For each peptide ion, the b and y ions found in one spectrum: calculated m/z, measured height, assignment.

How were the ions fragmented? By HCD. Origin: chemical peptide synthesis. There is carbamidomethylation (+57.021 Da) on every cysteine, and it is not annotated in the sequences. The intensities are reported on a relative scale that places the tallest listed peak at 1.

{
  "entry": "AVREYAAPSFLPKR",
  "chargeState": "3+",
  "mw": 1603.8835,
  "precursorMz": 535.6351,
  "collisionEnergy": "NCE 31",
  "mz": [171.113,175.119,200.637,257.179,310.164,327.214,330.713,345.682,374.229,381.201,400.267,422.756,429.727,456.257,458.274,473.243,513.351,619.320,660.419,690.357,747.451,761.394,844.504,915.541,945.479,1092.547],
  "rel_int": [0.020,0.110,0.030,0.060,0.020,0.030,0.060,0.050,0.030,0.020,0.640,0.850,0.040,0.030,0.060,0.020,0.210,0.100,0.340,0.520,0.460,1.000,0.420,0.020,0.120,0.110],
  "annotation": ["b2","y1","y3++","y4++","b5++","b3","y5++","b6++","y6++","b7++","y3","y7++","b8++","b4","y8++","b9++","y4","b5","y5","b6","y6","b7","y7","y8","b9","b10"]
}

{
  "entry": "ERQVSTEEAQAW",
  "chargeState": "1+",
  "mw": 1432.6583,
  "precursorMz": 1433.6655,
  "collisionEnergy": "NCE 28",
  "mz": [286.151,414.210,513.278,600.310,701.358,830.400,959.443,1030.480,1148.522,1158.539,1229.576,1304.623],
  "rel_int": [0.120,0.130,0.110,0.080,0.060,0.720,0.970,0.110,0.050,0.220,0.490,1.000],
  "annotation": ["b2","b3","b4","b5","b6","b7","b8","b9","y10","b10","b11","y11"]
}

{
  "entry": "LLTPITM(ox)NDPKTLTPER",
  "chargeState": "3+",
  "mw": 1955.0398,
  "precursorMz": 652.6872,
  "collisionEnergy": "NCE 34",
  "mz": [175.119,227.175,328.223,401.214,422.748,471.274,502.262,585.809,615.346,659.327,709.851,716.394,766.393,814.919,844.489,865.443,941.541,1056.568,1170.611,1317.647,1418.694],
  "rel_int": [0.240,1.000,0.230,0.370,0.130,0.900,0.320,0.050,0.290,0.090,0.590,0.750,0.200,0.610,0.080,0.170,0.920,0.060,0.100,0.030,0.050],
  "annotation": ["y1","b2","b3","y3","y7++","y8++","y4","y10++","y5","y11++","y12++","y6","y13++","y14++","y7","y15++","y8","y9","y10","y11","y12"]
}